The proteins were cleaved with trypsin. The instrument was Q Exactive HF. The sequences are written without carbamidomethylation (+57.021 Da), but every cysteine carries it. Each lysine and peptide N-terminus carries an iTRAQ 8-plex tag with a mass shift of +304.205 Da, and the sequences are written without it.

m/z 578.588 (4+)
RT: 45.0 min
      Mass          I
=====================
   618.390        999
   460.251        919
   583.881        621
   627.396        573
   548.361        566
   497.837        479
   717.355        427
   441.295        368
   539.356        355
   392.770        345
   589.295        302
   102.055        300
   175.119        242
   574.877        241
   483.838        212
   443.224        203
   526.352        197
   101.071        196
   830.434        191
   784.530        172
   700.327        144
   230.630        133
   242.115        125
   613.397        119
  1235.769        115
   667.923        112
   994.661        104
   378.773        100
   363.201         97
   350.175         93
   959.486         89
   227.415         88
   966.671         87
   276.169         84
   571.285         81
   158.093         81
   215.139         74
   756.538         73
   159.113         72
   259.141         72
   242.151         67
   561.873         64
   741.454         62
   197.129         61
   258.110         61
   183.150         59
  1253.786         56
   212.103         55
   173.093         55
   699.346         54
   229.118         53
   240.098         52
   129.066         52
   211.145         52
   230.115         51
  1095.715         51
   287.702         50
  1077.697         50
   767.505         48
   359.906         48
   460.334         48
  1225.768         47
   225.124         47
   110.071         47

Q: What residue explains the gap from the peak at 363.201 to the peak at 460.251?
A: The match is proline (P): gap 97.050, residue mass 97.053.

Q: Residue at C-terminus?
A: Arginine (R).

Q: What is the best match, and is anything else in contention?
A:
  LRPIPITASVEIQEPSTR (confidence 0.99)

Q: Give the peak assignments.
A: y1 +R (175.119), y2 +T (276.169), y3 +S (363.201), y4 +P (460.251), y4(2+) (230.630), y5 +E (589.295), y6 +Q (717.355), y7 +I (830.434), y8 +E (959.486), b2(2+) +LR (287.702), b4 +PI (784.530), b4(2+) (392.770), b5(2+) +P (441.295), b6 +I (994.661), b6(2+) (497.837), b7 +T (1095.715), b7(2+) (548.361), b8(2+) +A (583.881), b9 +S (1253.786), b9(2+) (627.396), b11(2+) +VE (741.454), y1-NH3 (158.093), y2-NH3 (259.141), y4-NH3 (443.224), y5-H2O (571.285), y6-H2O (699.346), y6-NH3 (700.327), y6-H2O(2+) (350.175), b4-NH3 (767.505), b7-H2O (1077.697), b7-H2O(2+) (539.356), b8-H2O(2+) (574.877), b9-H2O (1235.769), b9-H2O(2+) (618.390), b10-H2O(2+) (667.923), a4 (756.538), a6 (966.671), internal-TA (173.093), internal-PI-CO (183.150), internal-IT-H2O (197.129), internal-PI (211.145), internal-IT (215.139), internal-VE (229.118), internal-QE-CO (230.115), internal-QE-H2O (240.098), internal-IQ (242.151), internal-QE (258.110), imm. Q (101.071), imm. E (102.055)

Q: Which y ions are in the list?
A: y1, y2, y3, y4, y5, y6, y7 and y8.